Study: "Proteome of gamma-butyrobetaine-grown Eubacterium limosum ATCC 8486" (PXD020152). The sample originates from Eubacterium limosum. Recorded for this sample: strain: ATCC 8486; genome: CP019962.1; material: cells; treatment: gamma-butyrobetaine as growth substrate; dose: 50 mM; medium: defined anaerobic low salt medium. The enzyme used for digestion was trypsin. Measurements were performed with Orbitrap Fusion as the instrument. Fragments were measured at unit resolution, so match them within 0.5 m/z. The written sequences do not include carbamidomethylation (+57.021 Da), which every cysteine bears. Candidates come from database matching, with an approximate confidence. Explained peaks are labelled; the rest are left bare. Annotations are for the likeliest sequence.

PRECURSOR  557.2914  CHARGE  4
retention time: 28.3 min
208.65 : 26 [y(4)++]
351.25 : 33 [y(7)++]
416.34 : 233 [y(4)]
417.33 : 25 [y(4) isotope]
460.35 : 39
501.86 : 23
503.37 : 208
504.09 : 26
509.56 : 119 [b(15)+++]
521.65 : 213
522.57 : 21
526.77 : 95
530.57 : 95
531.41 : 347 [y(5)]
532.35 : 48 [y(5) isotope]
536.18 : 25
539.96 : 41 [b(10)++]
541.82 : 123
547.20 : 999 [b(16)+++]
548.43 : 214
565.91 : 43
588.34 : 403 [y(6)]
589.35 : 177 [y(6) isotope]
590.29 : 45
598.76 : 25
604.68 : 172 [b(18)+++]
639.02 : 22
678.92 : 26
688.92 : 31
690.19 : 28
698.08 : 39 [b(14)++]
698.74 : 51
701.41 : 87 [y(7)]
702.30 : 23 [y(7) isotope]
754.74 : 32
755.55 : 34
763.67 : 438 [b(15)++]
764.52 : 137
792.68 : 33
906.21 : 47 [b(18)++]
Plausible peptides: {"YGHRPIALIGGGTTMIGDPSGR": 0.90}
Molecular formula: C96H156N30O29S | Mass error: -0.5 ppm | Share of listed intensity explained: 67% | Bond coverage: 6 of 21 | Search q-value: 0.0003 | Order taken from the database: Y1-G10, G11-T14, P19-R22